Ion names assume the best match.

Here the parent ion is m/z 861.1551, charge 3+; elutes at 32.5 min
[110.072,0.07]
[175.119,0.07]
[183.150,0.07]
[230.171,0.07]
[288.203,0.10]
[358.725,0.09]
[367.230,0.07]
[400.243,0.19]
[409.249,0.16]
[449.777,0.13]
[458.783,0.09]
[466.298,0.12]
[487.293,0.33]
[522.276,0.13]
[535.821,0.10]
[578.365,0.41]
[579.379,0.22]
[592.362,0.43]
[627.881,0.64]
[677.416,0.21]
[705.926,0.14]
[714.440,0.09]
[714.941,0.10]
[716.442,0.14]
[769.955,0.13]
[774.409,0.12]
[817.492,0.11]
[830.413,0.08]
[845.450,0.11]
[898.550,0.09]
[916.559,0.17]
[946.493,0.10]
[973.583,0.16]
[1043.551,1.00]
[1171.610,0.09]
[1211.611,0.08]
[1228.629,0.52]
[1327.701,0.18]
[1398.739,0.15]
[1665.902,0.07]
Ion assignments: imm(H) (110.072); y1 (175.119); intact tag (230.171); y2 (288.203); b4^2+ (358.725); b1 (367.230); b5-H2O^2+ (400.243); b5^2+ (409.249); b6-H2O^2+ (449.777); b6^2+ (458.783); b2 (466.298); b7^2+ (487.293); y10^2+ (522.276); b8^2+ (535.821); b3 (579.379); b9^2+ (592.362); b10^2+ (627.881); b11^2+ (677.416); b12^2+ (705.926); b4 (716.442); b13^2+ (769.955); y7 (774.409); b5 (817.492); y8 (845.450); b6-H2O (898.550); b6 (916.559); y9 (946.493); b7 (973.583); y10 (1043.551); y11 (1171.610); y12-NH3 (1211.611); y12 (1228.629); y13 (1327.701); y14 (1398.739); y17 (1665.902)
Candidates, best first:
1) (+229.16)-HVIHTVGPIAVGQPTASQAAELR - 0.99
Modifications: a TMT 6/10/11-plex tag on the N-terminus | Molecular formula: C111[13C]4H190N33[15N]O33 | Calculated mass: 2580.4339 Da | Precursor mass error: +3.7 ppm | Matched intensity: 90% | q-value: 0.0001 | Stretches of unproven order: S17-E21

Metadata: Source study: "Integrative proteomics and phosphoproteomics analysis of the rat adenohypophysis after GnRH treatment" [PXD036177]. The sample derives from Rattus norvegicus. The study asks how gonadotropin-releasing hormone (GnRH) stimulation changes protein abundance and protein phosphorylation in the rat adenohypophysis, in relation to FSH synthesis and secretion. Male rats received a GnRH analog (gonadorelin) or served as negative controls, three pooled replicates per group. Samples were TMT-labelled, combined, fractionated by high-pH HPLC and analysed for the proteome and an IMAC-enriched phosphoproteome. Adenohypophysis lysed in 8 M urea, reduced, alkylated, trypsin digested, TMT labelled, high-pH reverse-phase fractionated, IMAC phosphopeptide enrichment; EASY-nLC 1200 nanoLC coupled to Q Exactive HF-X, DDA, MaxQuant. Sample conditions: material: adenohypophysis; multiplexed conditions: negative control and GnRH (gonadorelin) treated. The protease here was trypsin. Fragment ions were generated by HCD.